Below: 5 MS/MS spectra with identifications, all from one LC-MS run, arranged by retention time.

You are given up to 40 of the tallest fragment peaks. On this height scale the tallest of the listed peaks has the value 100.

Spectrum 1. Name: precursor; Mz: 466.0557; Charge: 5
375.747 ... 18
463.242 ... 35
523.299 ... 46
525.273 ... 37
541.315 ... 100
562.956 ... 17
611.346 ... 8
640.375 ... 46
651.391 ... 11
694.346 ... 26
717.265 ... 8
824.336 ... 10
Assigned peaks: {"y11 3+": 463.242, "y4": 523.299, "y13 3+": 525.273, "b5": 541.315, "y14 3+": 562.956, "b6": 640.375, "y5": 651.391, "y11 2+": 694.346}
Proposed sequence: VRLGDVISVHQC[Carbamidomethyl]PDVKYGKR (highly likely)
Mass error: +2.0 ppm
Bonds covered: 6 of 19
Measured neutral mass: 2325.242 Da

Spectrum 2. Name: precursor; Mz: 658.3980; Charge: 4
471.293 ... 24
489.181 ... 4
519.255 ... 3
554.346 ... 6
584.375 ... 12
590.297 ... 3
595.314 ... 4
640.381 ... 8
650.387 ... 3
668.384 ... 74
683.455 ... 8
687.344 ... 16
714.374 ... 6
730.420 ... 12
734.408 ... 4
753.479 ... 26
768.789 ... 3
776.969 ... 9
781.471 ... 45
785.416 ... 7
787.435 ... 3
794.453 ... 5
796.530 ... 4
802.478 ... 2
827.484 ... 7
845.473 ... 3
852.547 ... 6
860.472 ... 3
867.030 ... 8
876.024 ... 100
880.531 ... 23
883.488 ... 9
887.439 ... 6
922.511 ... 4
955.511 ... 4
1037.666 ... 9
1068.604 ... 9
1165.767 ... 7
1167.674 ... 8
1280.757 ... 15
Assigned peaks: {"y4": 471.293, "b6": 554.346, "y5": 584.375, "b7": 668.384, "y6": 683.455, "y16 2+": 776.969, "b8": 781.471, "y7": 796.530, "y17 2+": 827.484, "a9": 852.547, "y18-H2O 2+": 867.030, "y18 2+": 876.024, "b9": 880.531, "y10": 1037.666, "y11": 1165.767}
Proposed sequence: ARAAALNIVPTSTGAAKAVALVLPNLK (highly likely)
Mass error: -0.5 ppm
Bonds covered: 12 of 26
Measured neutral mass: 2629.563 Da

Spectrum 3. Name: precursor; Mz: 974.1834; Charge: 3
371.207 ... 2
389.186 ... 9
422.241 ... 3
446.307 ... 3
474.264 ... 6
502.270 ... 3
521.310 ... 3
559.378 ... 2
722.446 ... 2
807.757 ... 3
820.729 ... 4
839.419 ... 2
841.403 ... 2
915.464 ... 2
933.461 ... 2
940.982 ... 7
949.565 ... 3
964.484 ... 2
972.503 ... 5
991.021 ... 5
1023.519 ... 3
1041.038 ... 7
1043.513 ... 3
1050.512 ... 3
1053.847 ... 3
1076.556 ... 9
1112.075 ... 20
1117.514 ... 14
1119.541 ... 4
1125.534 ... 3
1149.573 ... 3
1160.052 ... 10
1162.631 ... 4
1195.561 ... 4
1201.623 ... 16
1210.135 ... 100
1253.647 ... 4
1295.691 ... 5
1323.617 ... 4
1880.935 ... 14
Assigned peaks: {"b4": 389.186, "b5": 502.270, "y5": 559.378, "y6": 722.446, "y17 2+": 940.982, "y8": 949.565, "y19 2+": 1041.038, "b21 2+": 1043.513, "y20 2+": 1076.556, "y21 2+": 1112.075, "y23-NH3 2+": 1201.623, "y23 2+": 1210.135, "y17": 1880.935}
Proposed sequence: MSLGLPVAATVNC[Carbamidomethyl]ADNTGAKNLYIISVK (highly likely)
Mass error: +2.9 ppm
Bonds covered: 10 of 27
Measured neutral mass: 2919.528 Da

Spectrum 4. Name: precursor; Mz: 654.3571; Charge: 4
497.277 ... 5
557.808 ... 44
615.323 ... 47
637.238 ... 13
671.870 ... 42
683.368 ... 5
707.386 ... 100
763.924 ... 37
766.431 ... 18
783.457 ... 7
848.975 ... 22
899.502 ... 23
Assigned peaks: {"y10 2+": 557.808, "y11 2+": 615.323, "y12 2+": 671.870, "y13 2+": 707.386, "y14 2+": 763.924, "y7-NH3": 766.431, "y7": 783.457, "y16 2+": 848.975, "y17 2+": 899.502}
Proposed sequence: SVYEPLQTGLIAIDSMIPIGRGQR (highly likely)
Mass error: +1.7 ppm
Bonds covered: 8 of 23
Protein: ATP synthase subunit alpha, chloroplastic (atpA, P56757)
Residues: 142-165
Measured neutral mass: 2613.399 Da

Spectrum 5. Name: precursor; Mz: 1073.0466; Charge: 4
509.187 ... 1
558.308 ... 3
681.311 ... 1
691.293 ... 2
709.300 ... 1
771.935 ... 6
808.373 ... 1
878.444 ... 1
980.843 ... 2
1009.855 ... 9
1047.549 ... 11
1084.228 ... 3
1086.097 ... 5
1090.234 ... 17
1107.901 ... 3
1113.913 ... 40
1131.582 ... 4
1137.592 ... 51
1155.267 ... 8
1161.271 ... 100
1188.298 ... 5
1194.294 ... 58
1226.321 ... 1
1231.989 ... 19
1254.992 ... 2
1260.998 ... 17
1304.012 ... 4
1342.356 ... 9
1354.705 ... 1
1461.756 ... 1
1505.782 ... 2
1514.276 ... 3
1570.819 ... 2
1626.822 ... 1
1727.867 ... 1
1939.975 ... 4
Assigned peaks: {"b4": 509.187, "y10 2+": 558.308, "a6": 681.311, "b6-H2O": 691.293, "b6": 709.300, "y14 2+": 771.935, "b7": 808.373, "y25 3+": 980.843, "y26 3+": 1009.855, "y27 3+": 1047.549, "y19 2+": 1086.097, "y28 3+": 1090.234, "y29 3+": 1113.913, "y30 3+": 1137.592, "y31 3+": 1161.271, "y32 3+": 1194.294, "y33 3+": 1231.989, "y34 3+": 1260.998, "y35 3+": 1304.012, "y36 3+": 1342.356, "y25-H2O 2+": 1461.756, "y26 2+": 1514.276, "y27 2+": 1570.819}
Proposed sequence: YTDESLVAAAQLSYQYISDRFLPDKAIDLIDEAGSRVR (highly likely)
Mass error: -1.8 ppm
Bonds covered: 15 of 37
Protein: Chaperone protein ClpC1, chloroplastic (CLPC1, Q9FI56)
Residues: 460-497
Measured neutral mass: 4288.157 Da

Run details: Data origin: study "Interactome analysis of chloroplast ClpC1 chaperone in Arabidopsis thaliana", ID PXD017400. Organism(s): Arabidopsis thaliana. Strep-Tactin XT affinity purification, SDS-PAGE, 6 gel slices per lane, in-gel trypsin digestion, nanoLC C18 100 min gradient, Q Exactive data-dependent MS/MS. The sample: material: rosette leaf, StrepTactin affinity eluate. The digestion used trypsin. Which instrument? Q Exactive.